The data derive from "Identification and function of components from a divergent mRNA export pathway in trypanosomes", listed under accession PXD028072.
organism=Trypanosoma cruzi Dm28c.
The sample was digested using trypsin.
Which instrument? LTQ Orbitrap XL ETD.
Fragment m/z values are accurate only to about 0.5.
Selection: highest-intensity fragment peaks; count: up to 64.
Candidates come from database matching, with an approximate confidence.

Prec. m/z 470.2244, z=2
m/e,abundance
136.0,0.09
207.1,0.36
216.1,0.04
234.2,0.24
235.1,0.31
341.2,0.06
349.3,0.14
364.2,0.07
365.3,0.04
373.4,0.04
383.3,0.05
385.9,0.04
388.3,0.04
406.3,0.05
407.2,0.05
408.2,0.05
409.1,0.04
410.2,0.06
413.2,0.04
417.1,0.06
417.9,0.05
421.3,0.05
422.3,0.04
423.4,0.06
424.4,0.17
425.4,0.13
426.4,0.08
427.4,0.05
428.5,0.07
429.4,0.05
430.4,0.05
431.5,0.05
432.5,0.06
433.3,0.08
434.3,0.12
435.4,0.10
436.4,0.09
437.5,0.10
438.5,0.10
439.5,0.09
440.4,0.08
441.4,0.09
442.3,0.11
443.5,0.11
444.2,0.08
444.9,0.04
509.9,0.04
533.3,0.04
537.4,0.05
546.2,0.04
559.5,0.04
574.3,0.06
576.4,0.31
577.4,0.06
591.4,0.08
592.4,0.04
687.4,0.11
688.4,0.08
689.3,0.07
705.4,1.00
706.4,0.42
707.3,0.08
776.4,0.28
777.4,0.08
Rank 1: YAENIDSK, 99%
Source protein: Chorein N-terminal domain-containing protein (TCDM_08064, V5BHK6)
Assigned peaks:
mz,ion
234.2,y2
349.3,y3
576.4,y5
705.4,y6
776.4,y7
235.1,b2
364.2,b3
591.4,b5
687.4,y6-H2O
574.3,b5-NH3
207.1,a2
577.4,y5 M+1
592.4,b5 M+1
777.4,y7 M+1